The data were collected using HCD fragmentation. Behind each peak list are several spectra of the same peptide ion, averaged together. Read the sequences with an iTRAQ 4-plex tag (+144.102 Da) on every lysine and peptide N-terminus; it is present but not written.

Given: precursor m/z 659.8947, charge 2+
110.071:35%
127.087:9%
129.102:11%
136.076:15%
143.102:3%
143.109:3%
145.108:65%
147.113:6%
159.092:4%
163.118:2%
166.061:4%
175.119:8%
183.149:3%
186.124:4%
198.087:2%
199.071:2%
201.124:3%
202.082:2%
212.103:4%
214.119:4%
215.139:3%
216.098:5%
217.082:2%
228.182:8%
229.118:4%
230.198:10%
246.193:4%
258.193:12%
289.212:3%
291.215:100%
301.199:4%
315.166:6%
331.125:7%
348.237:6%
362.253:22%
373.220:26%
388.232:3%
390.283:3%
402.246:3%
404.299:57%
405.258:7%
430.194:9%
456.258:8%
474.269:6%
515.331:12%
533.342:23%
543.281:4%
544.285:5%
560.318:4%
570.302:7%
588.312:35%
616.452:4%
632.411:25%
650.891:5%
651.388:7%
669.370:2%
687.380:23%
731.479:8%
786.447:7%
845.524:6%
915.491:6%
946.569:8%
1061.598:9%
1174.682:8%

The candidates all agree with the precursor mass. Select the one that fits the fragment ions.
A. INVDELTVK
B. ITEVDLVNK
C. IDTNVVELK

Option C. Compare the matched b and y ions: 5 for A, 4 for B and 15 for C.

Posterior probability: 0.99
Assignments: 145.108 -> whole tag, 186.124 -> int(NV-CO), 198.087 -> int(TN-H2O), 199.071 -> int(DT-H2O), 201.124 -> int(VE-CO), 214.119 -> int(NV), 216.098 -> int(TN), 217.082 -> int(DT), 229.118 -> int(VE), 230.198 -> a1, 258.193 -> b1, 291.215 -> y1, 315.166 -> int(TNV), 331.125 -> int(DTN), 373.220 -> b2, 404.299 -> y2, 430.194 -> int(DTNV), 456.258 -> b3-H2O, 474.269 -> b3, 515.331 -> y3-H2O, 533.342 -> y3, 560.318 -> a4, 570.302 -> b4-H2O, 588.312 -> b4, 632.411 -> y4, 650.891 -> precursor-H2O²⁺, 651.388 -> precursor-NH3²⁺, 669.370 -> b5-H2O, 687.380 -> b5, 731.479 -> y5, 786.447 -> b6, 845.524 -> y6, 915.491 -> b7, 946.569 -> y7, 1061.598 -> y8